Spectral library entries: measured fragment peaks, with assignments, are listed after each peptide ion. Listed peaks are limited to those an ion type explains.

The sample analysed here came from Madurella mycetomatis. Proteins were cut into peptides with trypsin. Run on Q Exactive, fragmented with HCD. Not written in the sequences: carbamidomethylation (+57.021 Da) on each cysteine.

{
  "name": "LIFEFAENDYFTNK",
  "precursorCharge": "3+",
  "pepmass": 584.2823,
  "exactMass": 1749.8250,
  "mz": [147.112, 199.180, 227.174, 244.129, 261.156, 348.156, 362.203, 374.248, 390.202, 509.272, 672.339],
  "i": [16, 100, 47, 31, 69, 24, 64, 19, 25, 64, 24],
  "annotation": ["y1", "a2", "b2", "y2-NH3", "y2", "internal EFA", "y3", "b3", "internal IFE", "y4", "y5"]
}
Reliability: 99%

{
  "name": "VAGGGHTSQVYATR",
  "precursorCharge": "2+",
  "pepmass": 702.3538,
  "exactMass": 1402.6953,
  "mz": [143.118, 158.092, 167.093, 171.113, 175.119, 195.088, 216.098, 239.114, 259.140, 276.167, 309.131, 315.167, 330.177, 347.204, 451.242, 461.229, 479.234, 493.237, 510.268, 522.765, 531.770, 562.274, 580.284, 608.296, 609.340, 617.302, 643.815, 644.318, 652.819, 667.316, 737.394, 795.373, 807.399, 824.426, 907.469, 925.475, 1062.533, 1119.559, 1233.595],
  "i": [13, 5, 5, 7, 20, 13, 5, 8, 10, 7, 9, 4, 5, 11, 22, 3, 11, 5, 27, 14, 8, 5, 5, 13, 17, 9, 10, 12, 14, 4, 20, 11, 6, 64, 7, 100, 8, 6, 24],
  "annotation": ["a2", "y1-NH3", "internal GH-CO", "b2", "y1", "internal GH", "internal SQ", "internal HT", "y2-NH3", "y2", "internal GGGH", "internal SQV", "y3-NH3", "y3", "a6", "b6-H2O", "b6", "y4-NH3", "y4", "y9-H2O 2+", "y9 2+", "b7-H2O", "b7", "y12-H2O 2+", "y5", "y12 2+", "y13-H2O 2+", "y13-H2O 2+ isotope", "y13 2+", "b8", "y6", "b9", "y7-NH3", "y7", "y8-H2O", "y8", "y9", "y10", "y12"]
}
Reliability: 99%

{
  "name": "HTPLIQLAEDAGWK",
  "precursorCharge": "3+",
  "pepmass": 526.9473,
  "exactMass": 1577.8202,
  "mz": [147.113, 159.092, 211.120, 239.114, 244.093, 316.115, 333.192, 390.216, 431.240, 449.249, 461.253, 544.324, 576.276, 672.386, 690.395, 705.321, 776.356],
  "i": [36, 72, 19, 100, 21, 23, 15, 33, 40, 88, 45, 35, 35, 21, 25, 31, 57],
  "annotation": ["y1", "immonium W", "a2", "b2", "internal DAG", "internal AED", "y2", "y3", "b4-H2O", "b4", "y4", "b5-H2O", "y5", "b6-H2O", "b6", "y6", "y7"]
}
Reliability: 99%